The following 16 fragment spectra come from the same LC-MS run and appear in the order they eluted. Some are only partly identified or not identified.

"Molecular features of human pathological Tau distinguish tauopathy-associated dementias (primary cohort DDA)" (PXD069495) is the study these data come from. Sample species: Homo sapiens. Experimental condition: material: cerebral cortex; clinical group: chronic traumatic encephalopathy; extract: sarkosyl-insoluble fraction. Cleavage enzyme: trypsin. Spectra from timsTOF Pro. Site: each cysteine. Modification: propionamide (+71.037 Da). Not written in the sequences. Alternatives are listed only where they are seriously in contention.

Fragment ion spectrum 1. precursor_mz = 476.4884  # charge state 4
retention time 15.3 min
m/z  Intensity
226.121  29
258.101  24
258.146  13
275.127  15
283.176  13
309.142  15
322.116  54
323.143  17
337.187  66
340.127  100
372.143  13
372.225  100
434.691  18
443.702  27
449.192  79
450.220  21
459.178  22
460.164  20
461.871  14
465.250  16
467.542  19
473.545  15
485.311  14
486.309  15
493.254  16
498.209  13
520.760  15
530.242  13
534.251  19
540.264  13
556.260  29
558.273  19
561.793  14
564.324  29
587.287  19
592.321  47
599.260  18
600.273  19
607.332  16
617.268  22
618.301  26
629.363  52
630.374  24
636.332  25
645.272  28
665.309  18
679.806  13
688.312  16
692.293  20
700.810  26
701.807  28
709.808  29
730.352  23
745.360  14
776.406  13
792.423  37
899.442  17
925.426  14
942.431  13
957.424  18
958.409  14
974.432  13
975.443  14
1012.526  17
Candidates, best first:
1) DSHHPAR[Deamidated]TAHYGSLPQK, probability 35%
Peak assignments: 258.15 -> y2-NH3 | 322.12 -> b3-H2O | 323.14 -> b6++ | 340.13 -> b3 | 372.23 -> y3 | 443.70 -> b8-NH3++ | 459.18 -> b4-H2O | 465.25 -> y8++ | 473.55 -> b13+++ | 485.31 -> y4 | 556.26 -> b10++ | 629.36 -> y6 | 645.27 -> b6 | 700.81 -> b13-H2O++ | 709.81 -> b13++ | 792.42 -> y7 | 957.42 -> b9-NH3 | 974.43 -> b9 | 975.44 -> b9 13C

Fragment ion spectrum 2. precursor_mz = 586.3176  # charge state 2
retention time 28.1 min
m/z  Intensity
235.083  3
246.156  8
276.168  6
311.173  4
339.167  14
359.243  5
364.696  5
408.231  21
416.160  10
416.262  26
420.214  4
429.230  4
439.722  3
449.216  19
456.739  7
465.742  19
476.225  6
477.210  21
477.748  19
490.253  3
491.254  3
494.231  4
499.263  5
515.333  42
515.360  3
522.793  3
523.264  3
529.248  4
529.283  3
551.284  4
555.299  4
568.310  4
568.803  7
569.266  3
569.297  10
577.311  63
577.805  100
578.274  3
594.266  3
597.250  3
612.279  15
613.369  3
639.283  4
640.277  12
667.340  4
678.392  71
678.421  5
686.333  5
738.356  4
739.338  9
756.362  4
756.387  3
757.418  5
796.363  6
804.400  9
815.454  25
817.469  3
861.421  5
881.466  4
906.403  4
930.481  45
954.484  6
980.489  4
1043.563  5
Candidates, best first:
1) QIDHYVGIAR, probability 99%
From protein: Reticulon-3 (RTN3, O95197)
Peak assignments: 246.16 -> y2 | 339.17 -> b3-H2O | 359.24 -> y3 | 408.23 -> y7++ | 416.26 -> y4 | 456.74 -> y8-H2O++ | 465.74 -> y8++ | 476.23 -> b4-H2O | 477.21 -> b4-NH3 | 490.25 -> b9-H2O++ | 494.23 -> b4 | 499.26 -> b9++ | 515.33 -> y5 | 577.31 -> precursor-H2O++ | 577.81 -> precursor-NH3++ | 639.28 -> b5-H2O | 640.28 -> b5-NH3 | 678.39 -> y6 | 738.36 -> b6-H2O | 739.34 -> b6-NH3 | 756.36 -> b6 | 796.36 -> b7-NH3 | 815.45 -> y7 | 930.48 -> y8 | 980.49 -> b9-NH3 | 1043.56 -> y9

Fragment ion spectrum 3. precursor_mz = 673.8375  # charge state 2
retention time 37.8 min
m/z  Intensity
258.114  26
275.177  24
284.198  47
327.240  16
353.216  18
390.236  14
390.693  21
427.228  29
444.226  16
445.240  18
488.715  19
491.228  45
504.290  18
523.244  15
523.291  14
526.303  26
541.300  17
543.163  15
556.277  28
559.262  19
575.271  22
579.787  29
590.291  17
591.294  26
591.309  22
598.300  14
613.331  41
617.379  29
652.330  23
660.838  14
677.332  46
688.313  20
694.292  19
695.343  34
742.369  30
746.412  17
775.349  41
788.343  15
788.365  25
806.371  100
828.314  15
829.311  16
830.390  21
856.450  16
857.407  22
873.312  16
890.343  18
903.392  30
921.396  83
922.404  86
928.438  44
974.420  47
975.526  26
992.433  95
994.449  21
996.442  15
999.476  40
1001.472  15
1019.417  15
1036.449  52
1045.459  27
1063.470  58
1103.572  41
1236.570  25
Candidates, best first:
1) GILAADESVGS[Dehydrated]M[Oxidation]AK, probability 85%
From protein: Fructose-bisphosphate aldolase C (ALDOC, P09972)
Peak assignments: 284.20 -> b3 | 427.23 -> y5-CH4SO | 491.23 -> y5 | 523.24 -> y11-H2O++ | 523.29 -> b6-H2O | 541.30 -> b6 | 579.79 -> y12-H2O++ | 590.29 -> y6 | 613.33 -> y7-CH4SO | 652.33 -> b7-H2O | 677.33 -> y7 | 742.37 -> y8-CH4SO | 788.37 -> y8-H2O | 806.37 -> y8 | 856.45 -> b9 | 903.39 -> y9-H2O | 921.40 -> y9 | 922.40 -> y9 13C | 928.44 -> y10-CH4SO | 974.42 -> y10-H2O | 992.43 -> y10 | 999.48 -> y11-CH4SO | 1045.46 -> y11-H2O | 1063.47 -> y11

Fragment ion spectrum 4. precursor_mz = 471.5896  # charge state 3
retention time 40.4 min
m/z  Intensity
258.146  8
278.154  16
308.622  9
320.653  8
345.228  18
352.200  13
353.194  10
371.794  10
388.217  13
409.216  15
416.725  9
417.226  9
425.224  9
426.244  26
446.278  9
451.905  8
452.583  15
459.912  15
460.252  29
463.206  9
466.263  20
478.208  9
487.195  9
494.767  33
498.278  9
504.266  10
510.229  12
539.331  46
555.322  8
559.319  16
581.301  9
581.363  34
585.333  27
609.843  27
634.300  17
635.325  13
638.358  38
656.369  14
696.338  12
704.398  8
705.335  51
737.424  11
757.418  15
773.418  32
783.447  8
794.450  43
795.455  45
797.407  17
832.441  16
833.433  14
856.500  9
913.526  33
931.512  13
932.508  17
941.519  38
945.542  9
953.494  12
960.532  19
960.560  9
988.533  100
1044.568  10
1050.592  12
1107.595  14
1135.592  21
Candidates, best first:
1) GHGLRPVDVGFMK, probability 95%
From protein: Septin-5 (SEPTIN5, Q99719)
Peak assignments: 278.15 -> y2 | 416.73 -> b8++ | 417.23 -> b8++ 13C | 425.22 -> y3 | 452.58 -> y12+++ | 466.26 -> b9++ | 494.77 -> b10++ | 504.27 -> b5-NH3 | 581.30 -> y5 | 609.84 -> y11++ | 696.34 -> y6 | 832.44 -> b8 | 931.51 -> b9 | 960.53 -> a10 | 988.53 -> b10 | 1135.59 -> b11

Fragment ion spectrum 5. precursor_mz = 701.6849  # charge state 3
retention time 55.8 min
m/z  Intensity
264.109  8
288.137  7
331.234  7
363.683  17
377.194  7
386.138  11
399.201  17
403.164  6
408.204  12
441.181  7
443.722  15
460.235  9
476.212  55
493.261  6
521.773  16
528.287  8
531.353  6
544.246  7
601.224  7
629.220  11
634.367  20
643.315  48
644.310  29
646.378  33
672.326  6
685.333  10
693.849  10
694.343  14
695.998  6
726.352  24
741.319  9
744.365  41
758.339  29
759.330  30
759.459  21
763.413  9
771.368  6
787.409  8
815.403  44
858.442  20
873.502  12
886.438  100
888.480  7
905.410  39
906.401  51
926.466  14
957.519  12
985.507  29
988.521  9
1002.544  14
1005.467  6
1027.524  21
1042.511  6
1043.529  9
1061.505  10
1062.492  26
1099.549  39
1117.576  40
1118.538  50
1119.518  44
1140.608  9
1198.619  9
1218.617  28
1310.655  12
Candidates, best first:
1) RGTGGVDTAAVGGVFDVSNAD[Dehydrated]R, probability 40%
2) RGTGGVDTAAVGGVFDVS[Dehydrated]NADR, probability 40%
3) RGTGGVDTAAVGGVFD[Dehydrated]VSNADR, probability 10%
The peaks do not settle the modification site.
From protein: Creatine kinase B-type (CKB, P12277)
Peak assignments (first sequence): 363.68 -> b8-H2O++ | 399.20 -> b9-H2O++ | 408.20 -> b9++ | 443.72 -> b10++ | 493.26 -> b11++ | 521.77 -> b12++ | 528.29 -> b6 | 544.25 -> y5 | 643.32 -> b7 | 696.00 -> precursor-NH3+++ | 726.35 -> b8-H2O | 741.32 -> y7-NH3 | 744.37 -> b8 | 758.34 -> y7 | 787.41 -> a9 | 815.40 -> b9 | 858.44 -> a10 | 886.44 -> b10 | 905.41 -> y8 | 985.51 -> b11 | 1061.51 -> y10 | 1099.55 -> b13 | 1118.54 -> y11 | 1198.62 -> b14

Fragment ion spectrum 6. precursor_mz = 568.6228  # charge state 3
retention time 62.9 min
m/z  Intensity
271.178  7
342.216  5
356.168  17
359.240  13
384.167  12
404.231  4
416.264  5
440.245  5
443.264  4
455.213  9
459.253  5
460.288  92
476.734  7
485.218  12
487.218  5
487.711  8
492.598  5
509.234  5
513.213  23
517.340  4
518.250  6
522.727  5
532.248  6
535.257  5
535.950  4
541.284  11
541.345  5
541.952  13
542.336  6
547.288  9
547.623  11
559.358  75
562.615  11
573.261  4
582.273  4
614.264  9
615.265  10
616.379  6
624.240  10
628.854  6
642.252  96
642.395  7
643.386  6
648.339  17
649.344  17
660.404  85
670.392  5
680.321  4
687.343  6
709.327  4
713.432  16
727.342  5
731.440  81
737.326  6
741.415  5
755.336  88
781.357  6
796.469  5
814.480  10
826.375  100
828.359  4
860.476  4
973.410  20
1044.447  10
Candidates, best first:
1) FS[Formyl]HEEIAMATVTALR, probability 20%
2) [Formyl]-FSHEEIAMATVTALR, probability 5%
The peaks do not settle the modification site.
Peak assignments (first sequence): 271.18 -> y2-NH3 | 342.22 -> y3-NH3 | 359.24 -> y3 | 443.26 -> y4-NH3 | 460.29 -> y4 | 509.23 -> HEEI internal | 522.73 -> b9++ | 541.35 -> y5-H2O | 542.34 -> y5-NH3 | 559.36 -> y5 | 562.62 -> precursor-H2O+++ | 642.40 -> y6-H2O | 660.40 -> y6 | 713.43 -> y7-H2O | 731.44 -> y7 | 973.41 -> b8 | 1044.45 -> b9

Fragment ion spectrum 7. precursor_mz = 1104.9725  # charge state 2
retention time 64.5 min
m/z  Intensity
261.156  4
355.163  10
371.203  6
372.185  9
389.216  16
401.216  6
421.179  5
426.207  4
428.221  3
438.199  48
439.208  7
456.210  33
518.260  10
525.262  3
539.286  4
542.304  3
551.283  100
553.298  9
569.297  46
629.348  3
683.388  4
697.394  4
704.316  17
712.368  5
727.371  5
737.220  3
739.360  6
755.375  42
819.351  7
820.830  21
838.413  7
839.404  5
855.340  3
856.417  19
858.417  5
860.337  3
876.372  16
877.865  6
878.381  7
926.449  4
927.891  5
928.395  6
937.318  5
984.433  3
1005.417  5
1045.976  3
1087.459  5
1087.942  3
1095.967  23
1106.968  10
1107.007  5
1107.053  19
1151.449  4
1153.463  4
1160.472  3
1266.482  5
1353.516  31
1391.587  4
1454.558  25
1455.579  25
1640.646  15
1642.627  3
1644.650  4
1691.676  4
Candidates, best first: unassigned

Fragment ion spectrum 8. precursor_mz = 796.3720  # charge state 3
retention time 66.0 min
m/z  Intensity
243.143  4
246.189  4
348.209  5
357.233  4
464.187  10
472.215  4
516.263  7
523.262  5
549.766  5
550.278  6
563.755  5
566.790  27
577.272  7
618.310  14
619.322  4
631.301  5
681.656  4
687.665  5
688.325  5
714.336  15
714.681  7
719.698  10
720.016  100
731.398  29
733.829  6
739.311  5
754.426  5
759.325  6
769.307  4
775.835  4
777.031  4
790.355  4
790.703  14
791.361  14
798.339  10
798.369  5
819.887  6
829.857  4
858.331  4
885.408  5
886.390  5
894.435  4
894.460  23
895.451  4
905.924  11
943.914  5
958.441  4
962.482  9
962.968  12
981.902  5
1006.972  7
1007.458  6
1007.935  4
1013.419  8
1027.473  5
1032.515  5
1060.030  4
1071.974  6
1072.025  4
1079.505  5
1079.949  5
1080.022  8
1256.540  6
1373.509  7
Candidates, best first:
1) NDPHLCDFIETHYLN[Deamidated]EQVK, probability 70%
2) NDPHLCDFIETHYLNEQ[Deamidated]VK, probability 25%
The peaks do not settle the modification site.
From protein: Ferritin heavy chain (FTH1, P02794)
Peak assignments (first sequence): 243.14 -> y4-H2O++ | 464.19 -> b4 | 516.26 -> y8++ | 563.76 -> b9++ | 566.79 -> y9++ | 577.27 -> b5 | 618.31 -> y5 | 631.30 -> y10++ | 687.67 -> y16+++ | 720.02 -> y17+++ | 731.40 -> y6 | 790.36 -> precursor-H2O+++ | 790.70 -> precursor-NH3+++ | 885.41 -> b14++ | 894.46 -> y7 | 905.92 -> y14++ | 1013.42 -> b8 | 1079.51 -> y17++

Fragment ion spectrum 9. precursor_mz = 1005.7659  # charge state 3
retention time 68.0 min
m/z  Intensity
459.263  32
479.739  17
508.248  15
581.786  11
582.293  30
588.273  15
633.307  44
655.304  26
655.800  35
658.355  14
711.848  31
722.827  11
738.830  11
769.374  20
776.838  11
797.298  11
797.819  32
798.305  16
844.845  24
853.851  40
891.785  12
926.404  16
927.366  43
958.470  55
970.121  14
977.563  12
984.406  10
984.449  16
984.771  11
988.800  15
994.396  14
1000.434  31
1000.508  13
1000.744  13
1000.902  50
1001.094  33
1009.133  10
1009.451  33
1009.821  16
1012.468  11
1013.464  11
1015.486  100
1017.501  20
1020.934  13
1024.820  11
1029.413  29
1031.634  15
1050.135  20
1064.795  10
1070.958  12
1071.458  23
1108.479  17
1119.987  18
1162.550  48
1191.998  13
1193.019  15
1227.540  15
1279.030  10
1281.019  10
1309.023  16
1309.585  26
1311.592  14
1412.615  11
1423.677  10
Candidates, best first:
1) SLDQTDMHGDSEYNIM[Oxidation]FGPDICGPGTK, probability 90%
From protein: Calreticulin (CALR, P27797)
Peak assignments: 459.26 -> y5 | 479.74 -> y9++ | 508.25 -> y10++ | 581.79 -> y11++ | 633.31 -> y6 | 655.30 -> y12++ | 655.80 -> y12++ 13C | 711.85 -> y13++ | 797.30 -> b14++ | 844.85 -> b15-H2O++ | 853.85 -> b15++ | 927.37 -> b16++ | 958.47 -> y9 | 1000.90 -> b17++ | 1015.49 -> y10 | 1029.41 -> b18++ | 1162.55 -> y11 | 1192.00 -> b21++ | 1279.03 -> b22++ | 1309.59 -> y12

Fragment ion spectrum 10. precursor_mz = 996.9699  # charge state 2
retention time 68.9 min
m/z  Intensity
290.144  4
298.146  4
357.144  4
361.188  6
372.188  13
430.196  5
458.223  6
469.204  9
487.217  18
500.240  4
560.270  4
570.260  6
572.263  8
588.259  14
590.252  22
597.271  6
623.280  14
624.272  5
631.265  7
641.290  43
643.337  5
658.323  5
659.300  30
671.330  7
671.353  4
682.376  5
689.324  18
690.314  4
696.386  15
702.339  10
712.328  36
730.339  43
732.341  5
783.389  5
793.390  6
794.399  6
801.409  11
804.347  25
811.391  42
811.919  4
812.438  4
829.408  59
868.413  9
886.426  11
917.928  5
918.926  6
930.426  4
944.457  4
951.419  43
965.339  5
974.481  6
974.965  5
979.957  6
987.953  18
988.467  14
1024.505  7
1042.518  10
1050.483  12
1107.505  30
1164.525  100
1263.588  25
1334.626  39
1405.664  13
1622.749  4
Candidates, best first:
1) GTGGVDTAAVGGVFDVS[Formyl]NADR, probability 85%
From protein: Creatine kinase B-type (CKB, P12277)
Peak assignments: 290.14 -> y2 | 361.19 -> y3 | 372.19 -> b5 | 469.20 -> b6-H2O | 487.22 -> b6 | 560.27 -> a7 | 570.26 -> b7-H2O | 588.26 -> b7 | 590.25 -> y5 | 641.29 -> b8-H2O | 659.30 -> b8 | 689.32 -> y6 | 702.34 -> a9 | 712.33 -> b9-H2O | 730.34 -> b9 | 801.41 -> a10 | 804.35 -> y7 | 811.39 -> y16++ | 829.41 -> b10 | 868.41 -> b11-H2O | 886.43 -> b11 | 917.93 -> y19++ | 951.42 -> y8 | 987.95 -> precursor-H2O++ | 988.47 -> precursor-NH3++ | 1024.51 -> b13-H2O | 1042.52 -> b13 | 1050.48 -> y9 | 1107.51 -> y10 | 1164.53 -> y11 | 1263.59 -> y12 | 1334.63 -> y13 | 1405.66 -> y14

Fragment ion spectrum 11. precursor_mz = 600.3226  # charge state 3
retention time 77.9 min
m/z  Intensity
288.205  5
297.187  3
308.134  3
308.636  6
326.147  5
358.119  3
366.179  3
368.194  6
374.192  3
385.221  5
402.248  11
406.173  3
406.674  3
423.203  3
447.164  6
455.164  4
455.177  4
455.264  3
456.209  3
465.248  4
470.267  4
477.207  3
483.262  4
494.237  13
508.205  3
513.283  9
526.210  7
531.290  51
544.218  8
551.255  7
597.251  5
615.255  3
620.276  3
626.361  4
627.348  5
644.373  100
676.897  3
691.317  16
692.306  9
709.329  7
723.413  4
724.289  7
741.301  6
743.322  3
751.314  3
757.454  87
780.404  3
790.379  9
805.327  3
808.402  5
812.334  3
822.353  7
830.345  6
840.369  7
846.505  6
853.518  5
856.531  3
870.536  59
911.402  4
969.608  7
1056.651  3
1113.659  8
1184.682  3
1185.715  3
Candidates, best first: unassigned

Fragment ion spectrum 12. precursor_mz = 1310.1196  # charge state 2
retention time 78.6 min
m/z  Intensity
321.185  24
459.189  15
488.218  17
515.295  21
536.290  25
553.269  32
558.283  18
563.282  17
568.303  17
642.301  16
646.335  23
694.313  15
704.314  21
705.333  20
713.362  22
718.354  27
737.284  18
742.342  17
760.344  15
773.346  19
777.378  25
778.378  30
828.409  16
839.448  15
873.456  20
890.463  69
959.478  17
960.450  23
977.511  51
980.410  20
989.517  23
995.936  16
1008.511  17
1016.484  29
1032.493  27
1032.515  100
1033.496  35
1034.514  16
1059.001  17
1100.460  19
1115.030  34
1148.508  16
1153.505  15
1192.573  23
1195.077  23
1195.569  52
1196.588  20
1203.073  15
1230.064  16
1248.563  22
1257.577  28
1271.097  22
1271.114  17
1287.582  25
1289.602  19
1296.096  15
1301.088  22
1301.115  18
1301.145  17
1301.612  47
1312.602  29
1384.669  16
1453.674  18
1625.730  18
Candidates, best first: unidentified

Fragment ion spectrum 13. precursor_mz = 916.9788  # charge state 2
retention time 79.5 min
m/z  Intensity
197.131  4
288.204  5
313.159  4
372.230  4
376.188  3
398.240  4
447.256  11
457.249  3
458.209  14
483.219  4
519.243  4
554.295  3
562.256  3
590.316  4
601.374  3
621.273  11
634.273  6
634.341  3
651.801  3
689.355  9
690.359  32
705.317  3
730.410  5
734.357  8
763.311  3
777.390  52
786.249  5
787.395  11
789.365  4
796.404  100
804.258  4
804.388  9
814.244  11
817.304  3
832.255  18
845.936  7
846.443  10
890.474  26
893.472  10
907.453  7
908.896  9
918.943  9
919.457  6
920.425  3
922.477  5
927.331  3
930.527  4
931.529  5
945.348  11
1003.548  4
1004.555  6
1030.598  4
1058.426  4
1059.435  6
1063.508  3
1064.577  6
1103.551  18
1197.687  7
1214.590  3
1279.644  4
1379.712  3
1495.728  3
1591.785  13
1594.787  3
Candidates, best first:
1) AAVPSGAS[Formyl]TGIYEALELR, probability 25%
2) AAVPSGAST[Formyl]GIYEALELR, probability 10%
The peaks do not settle the modification site.
Peak assignments (first sequence): 288.20 -> y2 | 554.30 -> b7 | 601.37 -> y5 | 730.41 -> y6 | 787.40 -> y15-H2O++ | 796.40 -> y15++ | 845.94 -> y16++ | 846.44 -> y16++ 13C | 893.47 -> y7 | 922.48 -> b11-H2O | 1103.55 -> b12 | 1279.64 -> y11 | 1591.79 -> y15

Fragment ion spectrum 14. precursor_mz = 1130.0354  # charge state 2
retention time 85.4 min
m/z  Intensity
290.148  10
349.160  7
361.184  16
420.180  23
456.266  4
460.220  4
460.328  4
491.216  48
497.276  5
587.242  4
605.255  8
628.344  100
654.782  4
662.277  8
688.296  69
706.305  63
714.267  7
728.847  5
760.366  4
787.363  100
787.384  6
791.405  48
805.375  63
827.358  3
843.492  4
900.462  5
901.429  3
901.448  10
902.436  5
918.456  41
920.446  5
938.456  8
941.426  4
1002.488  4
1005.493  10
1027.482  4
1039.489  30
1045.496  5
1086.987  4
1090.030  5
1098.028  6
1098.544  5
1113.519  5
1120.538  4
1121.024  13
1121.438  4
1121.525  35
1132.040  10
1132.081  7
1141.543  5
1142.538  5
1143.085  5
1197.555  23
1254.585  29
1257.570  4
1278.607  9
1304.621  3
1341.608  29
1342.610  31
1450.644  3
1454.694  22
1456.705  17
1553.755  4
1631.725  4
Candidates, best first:
1) [Formyl]-DLYANTVLSGGTTM[Oxidation]YPGIADR, probability 90%
Peak assignments: 290.15 -> y2 | 361.18 -> y3 | 420.18 -> b3 | 491.22 -> b4 | 587.24 -> b5-H2O | 605.26 -> b5 | 628.34 -> y6 | 688.30 -> b6-H2O | 706.31 -> b6 | 787.36 -> b7-H2O | 791.41 -> y7 | 805.38 -> b7 | 900.46 -> b8-H2O | 901.43 -> b8-NH3 | 918.46 -> b8 | 920.45 -> y18++ | 938.46 -> y8 | 1005.49 -> b9 | 1039.49 -> y9 | 1045.50 -> b10-NH3 | 1098.03 -> precursor-CH4SO++ | 1121.02 -> precursor-H2O++ | 1121.53 -> precursor-NH3++ | 1197.56 -> y11 | 1254.59 -> y12 | 1304.62 -> b13-NH3 | 1341.61 -> y13 | 1342.61 -> y13 13C | 1450.64 -> b14-H2O | 1454.69 -> y14 | 1553.76 -> y15 | 1631.73 -> b15

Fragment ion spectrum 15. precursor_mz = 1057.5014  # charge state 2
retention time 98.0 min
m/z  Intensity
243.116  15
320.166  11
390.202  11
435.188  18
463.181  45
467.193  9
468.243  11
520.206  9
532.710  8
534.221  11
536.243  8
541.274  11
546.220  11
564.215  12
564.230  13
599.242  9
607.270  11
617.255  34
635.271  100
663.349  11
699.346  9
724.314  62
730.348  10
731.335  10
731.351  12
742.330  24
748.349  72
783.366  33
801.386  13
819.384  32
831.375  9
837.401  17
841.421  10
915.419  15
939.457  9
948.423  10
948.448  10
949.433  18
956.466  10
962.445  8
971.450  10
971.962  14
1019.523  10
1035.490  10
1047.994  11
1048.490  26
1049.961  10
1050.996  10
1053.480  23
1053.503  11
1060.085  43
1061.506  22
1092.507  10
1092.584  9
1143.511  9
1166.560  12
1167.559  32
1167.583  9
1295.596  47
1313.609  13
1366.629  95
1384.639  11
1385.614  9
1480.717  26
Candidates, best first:
1) TAFDEAIAELDTLSEES[Dehydrated]YK, probability 30%
2) TAFDEAIAELDTLSE[Dehydrated]ESYK, probability 20%
3) TAFDEAIAELDTLSEE[Dehydrated]SYK, probability 20%
4) TAFDEAIAELDTLS[Dehydrated]EESYK, probability 10%
The peaks do not settle the modification site.
From protein: 14-3-3 protein zeta/delta (YWHAZ, P63104)
Peak assignments (first sequence): 320.17 -> b3 | 435.19 -> b4 | 463.18 -> AFDE internal | 546.22 -> b5-H2O | 564.23 -> b5 | 607.27 -> a6 | 617.26 -> b6-H2O | 635.27 -> b6 | 724.31 -> y6 | 730.35 -> b7-H2O | 731.35 -> y13-H2O++ | 748.35 -> b7 | 801.39 -> b8-H2O | 819.38 -> b8 | 837.40 -> y7 | 948.42 -> b9 | 962.45 -> y17-H2O++ | 971.45 -> y17++ | 1048.49 -> precursor-H2O++ | 1053.48 -> y9 | 1061.51 -> b10 | 1166.56 -> y10 | 1295.60 -> y11 | 1366.63 -> y12

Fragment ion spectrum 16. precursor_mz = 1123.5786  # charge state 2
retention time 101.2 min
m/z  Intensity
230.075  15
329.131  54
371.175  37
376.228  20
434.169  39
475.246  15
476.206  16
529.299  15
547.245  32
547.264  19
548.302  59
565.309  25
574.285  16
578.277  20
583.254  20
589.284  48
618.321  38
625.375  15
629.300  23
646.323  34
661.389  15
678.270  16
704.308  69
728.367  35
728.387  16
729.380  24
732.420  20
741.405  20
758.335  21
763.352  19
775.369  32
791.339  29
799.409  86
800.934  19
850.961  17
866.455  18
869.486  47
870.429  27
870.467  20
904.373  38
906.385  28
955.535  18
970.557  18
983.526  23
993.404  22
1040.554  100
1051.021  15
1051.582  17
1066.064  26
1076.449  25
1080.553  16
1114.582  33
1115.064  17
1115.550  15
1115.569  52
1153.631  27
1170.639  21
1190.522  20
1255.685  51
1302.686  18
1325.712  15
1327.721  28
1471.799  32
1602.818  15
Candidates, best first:
1) DNFGIVEGLMTTVHAITATQK, probability 99%
From protein: Glyceraldehyde-3-phosphate dehydrogenase (GAPDH, P04406)
Peak assignments: 230.08 -> b2 | 434.17 -> b4 | 547.25 -> b5 | 548.30 -> y5 | 618.32 -> a6 | 629.30 -> b6-NH3 | 646.32 -> b6 | 661.39 -> y6 | 732.42 -> y7 | 758.34 -> b7-NH3 | 775.37 -> b7 | 800.93 -> y15++ | 869.49 -> y8 | 1051.58 -> y10-H2O | 1066.06 -> y20++ | 1114.58 -> precursor-H2O++ | 1115.06 -> precursor-NH3++ | 1153.63 -> y11-NH3 | 1170.64 -> y11 | 1471.80 -> y14